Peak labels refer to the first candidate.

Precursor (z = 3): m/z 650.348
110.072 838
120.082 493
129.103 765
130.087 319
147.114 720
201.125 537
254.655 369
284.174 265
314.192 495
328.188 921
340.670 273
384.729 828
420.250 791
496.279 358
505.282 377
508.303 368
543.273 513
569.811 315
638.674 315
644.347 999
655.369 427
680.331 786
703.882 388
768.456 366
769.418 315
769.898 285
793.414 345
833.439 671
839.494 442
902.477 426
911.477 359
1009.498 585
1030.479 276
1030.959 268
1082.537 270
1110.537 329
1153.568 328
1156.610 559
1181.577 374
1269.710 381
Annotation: 644.347 = parent-H2O 3+; 328.188 = b5 2+; 110.072 = immonium H; 384.729 = b6 2+; 420.250 = b7 2+; 680.331 = y5; 129.103 = y1-H2O; 147.114 = y1; 833.439 = b14 2+; 1009.498 = y8; 1156.610 = b10; 543.273 = y4; 120.082 = immonium F; 839.494 = b7; 655.369 = b5; 703.882 = b12 2+; 1269.710 = b11; 505.282 = b9-H2O 2+; 1181.577 = y10; 254.655 = b4 2+; 508.303 = b4; 768.456 = b6; 793.414 = y6; 1110.537 = y9; 130.087 = y1-NH3; 569.811 = b10-H2O 2+; 340.670 = y5 2+; 284.174 = y2
Assignment: RIHTFLATSELHMQHK (near certain, 99%)
Modified residues: none
Chemical formula: C86H137N27O23S
Bond coverage: 10 of 15
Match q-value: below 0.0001
Protein match: 2-isopropylmalate synthase (leuA, A0A4P6HM07)
Position in protein: 97-112
Neutral mass: 1948.022 Da
Order not shown by the fragments: R1-T4, S9-E10, M13-Q14

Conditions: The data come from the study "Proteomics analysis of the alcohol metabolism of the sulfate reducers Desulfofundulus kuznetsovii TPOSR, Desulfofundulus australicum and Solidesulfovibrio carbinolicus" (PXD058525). Recorded for this sample: material: cells; genotype: wild type; treatment: electron donor: ethanol; dose: 20 mM; medium: sulfate basal medium with cobalt and vitamin B12; time: mid-exponential phase. The digest was prepared with trypsin. MS/MS on Orbitrap Exploris 480, fragmentation by HCD.